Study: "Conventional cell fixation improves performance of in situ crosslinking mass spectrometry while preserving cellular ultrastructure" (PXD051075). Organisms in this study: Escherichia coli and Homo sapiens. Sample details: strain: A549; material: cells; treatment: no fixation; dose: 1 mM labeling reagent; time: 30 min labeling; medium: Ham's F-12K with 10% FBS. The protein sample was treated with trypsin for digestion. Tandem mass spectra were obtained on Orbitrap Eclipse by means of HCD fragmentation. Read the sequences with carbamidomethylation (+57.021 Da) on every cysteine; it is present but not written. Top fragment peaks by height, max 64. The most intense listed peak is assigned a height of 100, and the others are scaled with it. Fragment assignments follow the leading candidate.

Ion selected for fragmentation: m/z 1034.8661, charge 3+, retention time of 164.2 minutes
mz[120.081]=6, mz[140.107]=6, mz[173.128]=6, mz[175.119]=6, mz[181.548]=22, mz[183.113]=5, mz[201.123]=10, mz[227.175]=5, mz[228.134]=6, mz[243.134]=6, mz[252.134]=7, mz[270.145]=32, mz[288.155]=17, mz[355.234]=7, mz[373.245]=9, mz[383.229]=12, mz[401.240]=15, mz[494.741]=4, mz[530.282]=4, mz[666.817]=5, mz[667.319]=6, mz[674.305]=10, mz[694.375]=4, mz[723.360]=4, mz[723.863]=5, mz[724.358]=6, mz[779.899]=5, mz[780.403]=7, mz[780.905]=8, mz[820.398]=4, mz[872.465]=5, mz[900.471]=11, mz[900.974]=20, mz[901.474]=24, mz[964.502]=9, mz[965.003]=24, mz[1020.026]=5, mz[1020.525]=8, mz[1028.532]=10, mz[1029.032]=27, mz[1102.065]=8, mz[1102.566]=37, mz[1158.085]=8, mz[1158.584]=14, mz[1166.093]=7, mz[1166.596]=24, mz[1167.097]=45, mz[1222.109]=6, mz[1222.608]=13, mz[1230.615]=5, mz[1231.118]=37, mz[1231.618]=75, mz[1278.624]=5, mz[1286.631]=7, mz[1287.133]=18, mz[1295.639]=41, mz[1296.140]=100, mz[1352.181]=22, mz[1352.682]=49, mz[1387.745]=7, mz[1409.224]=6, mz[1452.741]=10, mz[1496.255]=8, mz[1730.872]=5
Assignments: imm F at 120.081, a2 at 173.128, y1 at 175.119, b2-H2O at 183.113, b2 at 201.123, b3-H2O at 270.145, b3 at 288.155, internal GK[Propionyl]L at 355.234, a4 at 373.245, b4-H2O at 383.229, b4 at 401.240, y9^2+ at 494.741, y12^2+ at 666.817, y12^2+ isotope at 667.319, y6 at 674.305, y13^2+ at 723.360, y13^2+ isotope at 723.863, y14^2+ at 779.899, y14^2+ isotope at 780.403, y14^2+ 2nd isotope at 780.905, b8 at 900.471, y17^2+ at 964.502, y18-NH3^2+ at 1020.026, y18-NH3^2+ isotope at 1020.525, y18^2+ at 1028.532, y19^2+ at 1102.065, y20^2+ at 1166.093, y21-NH3^2+ at 1222.109, y21-NH3^2+ isotope at 1222.608, y21^2+ at 1230.615, b11-NH3 at 1286.631
Ranked matches:
- ISSLLEEQFQQGK[Propionyl]LLACIASRPGQCGR (75%)
- other (25%)
Observed mass: 3101.576 Da